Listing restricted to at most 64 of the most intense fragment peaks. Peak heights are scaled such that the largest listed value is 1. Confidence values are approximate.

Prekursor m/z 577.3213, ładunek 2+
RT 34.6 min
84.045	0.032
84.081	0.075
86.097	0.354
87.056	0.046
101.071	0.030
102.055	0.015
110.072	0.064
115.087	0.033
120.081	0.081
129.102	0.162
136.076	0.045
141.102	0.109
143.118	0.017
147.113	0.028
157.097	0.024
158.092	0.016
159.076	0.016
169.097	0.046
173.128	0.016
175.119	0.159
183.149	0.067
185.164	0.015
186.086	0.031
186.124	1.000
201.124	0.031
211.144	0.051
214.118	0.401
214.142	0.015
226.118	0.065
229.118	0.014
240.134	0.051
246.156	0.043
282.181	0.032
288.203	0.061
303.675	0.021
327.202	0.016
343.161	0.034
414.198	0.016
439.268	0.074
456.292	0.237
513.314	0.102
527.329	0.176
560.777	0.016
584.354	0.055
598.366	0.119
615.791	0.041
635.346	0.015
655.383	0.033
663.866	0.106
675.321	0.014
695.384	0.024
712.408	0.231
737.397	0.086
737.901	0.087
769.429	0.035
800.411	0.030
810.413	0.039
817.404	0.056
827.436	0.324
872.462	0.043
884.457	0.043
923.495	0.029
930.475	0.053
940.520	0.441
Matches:
1. [Carbamidomethyl]-GVLDNAAPLAR (likely)
Precursor neutral mass: 1152.628 Da
Matched peaks:
175.119 → y1
246.156 → y2
456.292 → y4
527.329 → y5
598.366 → y6
712.408 → y7
827.436 → y8
940.520 → y9
214.118 → b2
327.202 → b3
158.092 → y1-17
439.268 → y4-17
695.384 → y7-17
810.413 → y8-17
923.495 → y9-17
87.056 → a1
186.124 → a2
141.102 → int. AP-28
169.097 → int. AP
183.149 → int. PL-28
186.086 → int. NA
201.124 → int. LD-28
211.144 → int. PL
229.118 → int. LD
240.134 → int. AAP
282.181 → int. APL
343.161 → int. LDN
414.198 → int. LDNA
86.097 → imm. L/I

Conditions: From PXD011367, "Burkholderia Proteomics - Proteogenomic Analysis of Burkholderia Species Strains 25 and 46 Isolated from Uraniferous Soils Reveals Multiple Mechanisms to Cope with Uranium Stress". The biological source of the sample is Burkholderia sp. H5.7(2011). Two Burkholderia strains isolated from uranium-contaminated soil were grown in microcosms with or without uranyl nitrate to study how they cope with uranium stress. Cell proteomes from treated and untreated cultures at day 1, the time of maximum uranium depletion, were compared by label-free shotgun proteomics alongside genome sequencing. Conditions of this sample: strain: SRS-46; genome: SAMN08567954; material: cells; treatment: uranyl nitrate; dose: 1000 µM uranium; time: 1 day; medium: 4 M medium with 0.04% yeast extract. enzyme=trypsin. Instrument: Q Exactive.